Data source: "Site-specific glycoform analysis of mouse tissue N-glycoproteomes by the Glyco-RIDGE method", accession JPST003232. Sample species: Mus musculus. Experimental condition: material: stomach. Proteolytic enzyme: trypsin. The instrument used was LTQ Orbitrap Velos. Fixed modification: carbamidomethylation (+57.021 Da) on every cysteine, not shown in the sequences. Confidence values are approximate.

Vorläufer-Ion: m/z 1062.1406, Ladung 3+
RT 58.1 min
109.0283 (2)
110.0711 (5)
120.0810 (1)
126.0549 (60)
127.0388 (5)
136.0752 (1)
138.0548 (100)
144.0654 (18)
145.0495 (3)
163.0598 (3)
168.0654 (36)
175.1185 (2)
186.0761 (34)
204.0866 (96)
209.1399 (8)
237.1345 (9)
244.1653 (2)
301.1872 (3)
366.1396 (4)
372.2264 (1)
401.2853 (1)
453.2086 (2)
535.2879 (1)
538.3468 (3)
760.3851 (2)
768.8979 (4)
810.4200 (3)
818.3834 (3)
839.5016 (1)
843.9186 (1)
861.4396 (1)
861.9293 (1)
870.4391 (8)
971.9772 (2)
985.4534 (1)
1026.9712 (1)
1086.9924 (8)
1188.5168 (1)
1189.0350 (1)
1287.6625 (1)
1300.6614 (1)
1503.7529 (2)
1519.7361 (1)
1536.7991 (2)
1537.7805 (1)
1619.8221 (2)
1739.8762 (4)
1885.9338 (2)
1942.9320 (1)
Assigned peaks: imm H = 110.0711, HexNAc fragment = 138.0548, HexNAc fragment = 144.0654, HexNAc-2H2O = 168.0654, y1 = 175.1185, HexNAc-H2O = 186.0761, HexNAc = 204.0866, a2 = 209.1399, b2 = 237.1345, HexHexNAc = 366.1396, y3 = 401.2853, b4 = 453.2086, y4 = 538.3468, Y0(2+) = 768.8979, y7 = 839.5016, Y1(2+) = 870.4391, Y2(2+) = 971.9772, y11 = 1300.6614, Y0 = 1536.7991, Y1 = 1739.8762, Y1+Fuc = 1885.9338, Y2 = 1942.9320
Top candidate: HVTDMN(HexNAc5Hex3Fuc1)STIHLLR, probability 90%
Monoisotopic mass: 3183.4011 Da
Precursor error: -0.4 ppm
Intensity explained: 75%
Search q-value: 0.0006
Source protein: Laminin subunit alpha-4 (Lama4, P97927)
Protein positions: 303-315
Residues the ladder does not order: H1-V2, T3-D4, M5-N6, S7-I9